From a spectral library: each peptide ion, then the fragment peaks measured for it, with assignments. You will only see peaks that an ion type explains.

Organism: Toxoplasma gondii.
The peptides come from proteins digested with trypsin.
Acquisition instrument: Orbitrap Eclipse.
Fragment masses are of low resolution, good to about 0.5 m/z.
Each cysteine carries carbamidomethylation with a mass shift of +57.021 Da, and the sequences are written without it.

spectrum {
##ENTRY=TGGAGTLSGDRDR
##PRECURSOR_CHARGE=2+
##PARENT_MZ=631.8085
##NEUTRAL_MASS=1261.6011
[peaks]
[175.1 55] y1
[216.1 20] b3
[287.2 14] b4
[427.2 11] b6-18
[428.3 19] y3-18
[446.3 19] y3
[488.9 20] y9^2+
[540.4 13] b7-18
[553.0 26] y11^2+
[558.3 16] b7
[581.4 27] y12^2+
[622.7 100] prec-18^2+
[688.4 24] y6-17
[689.5 10] y6-17 iso1
[801.5 17] y7-17
[817.5 12] b10
[959.6 21] y9-17
[960.5 10] y9-17 iso1
[1088.6 35] b12
[1089.7 21] b12 iso1
}
Assignment confidence: 99%

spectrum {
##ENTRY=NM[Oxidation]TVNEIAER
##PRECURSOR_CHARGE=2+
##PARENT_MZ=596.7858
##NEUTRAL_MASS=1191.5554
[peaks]
[86.1 13] Imm-L/I
[175.1 30] y1
[245.1 13] b2-17
[262.1 49] b2
[304.3 14] y2
[345.1 24] b3-18
[363.3 15] b3
[375.2 38] y3
[444.2 14] b4-18
[488.3 32] y4
[617.4 21] y5
[731.5 98] y6
[732.5 42] y6 iso1
[830.5 59] y7
[831.5 29] y7 iso1
[931.6 100] y8
[932.6 46] y8 iso1
}
Assignment confidence: 99%

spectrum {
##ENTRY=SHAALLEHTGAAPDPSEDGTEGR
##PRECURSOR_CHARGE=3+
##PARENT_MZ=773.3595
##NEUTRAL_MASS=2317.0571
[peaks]
[225.1 50] b2
[296.1 23] b3
[474.3 28] y9^2+
[480.4 21] b5
[509.4 26] b10^2+
[519.3 20] y5
[545.1 61] b11^2+
[580.5 49] y11^2+ or b12^2+
[634.5 20] y6
[947.5 100] y9
[948.5 44] y9 iso1
[1047.8 41] y21^2+
[1159.7 79] b12
[1160.7 22] b12 iso1
}
Assignment confidence: 99%

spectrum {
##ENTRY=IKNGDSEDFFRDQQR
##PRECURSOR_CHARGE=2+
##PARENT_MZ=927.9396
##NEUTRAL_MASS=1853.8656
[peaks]
[175.1 18] y1
[431.3 45] y3
[432.3 7] y3 iso1
[498.9 28] y7^2+
[528.3 10] b5
[546.3 10] y4
[556.5 10] y8^2+
[664.5 100] y10^2+
[750.5 6] y12^2+
[807.6 14] y13^2+
[832.5 7] y6-17
[841.5 7] b8-18
[859.5 18] b8
[860.5 7] b8 iso1
[871.7 8] y14^2+
[919.4 68] prec-18^2+
[979.6 11] y7-17
[996.6 23] y7
[997.6 10] y7 iso1
[1094.6 6] y8-17
[1310.7 7] y10-17
[1327.7 6] y10
[1424.8 24] b12
[1425.8 18] b12 iso1
[1596.7 7] y13-17
[1680.9 6] b14
}
Assignment confidence: 99%

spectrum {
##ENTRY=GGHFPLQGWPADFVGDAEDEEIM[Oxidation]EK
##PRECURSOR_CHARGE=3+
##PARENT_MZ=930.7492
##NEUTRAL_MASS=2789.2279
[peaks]
[120.1 36] Imm-F
[159.1 47] Imm-W
[399.2 32] b4
[423.3 48] y3
[632.5 28] b12^2+
[794.5 60] y6 or b8
[909.6 42] y7
[980.6 100] b9
[981.6 77] b9 iso1
[1038.6 32] y8
[1109.6 32] y9
[1148.7 74] b11
[1149.8 52] b11 iso1
[1224.6 29] y10
[1263.6 28] b12 or y11-18
[1281.6 100] y11
[1282.6 85] y11 iso1
}
Assignment confidence: 99%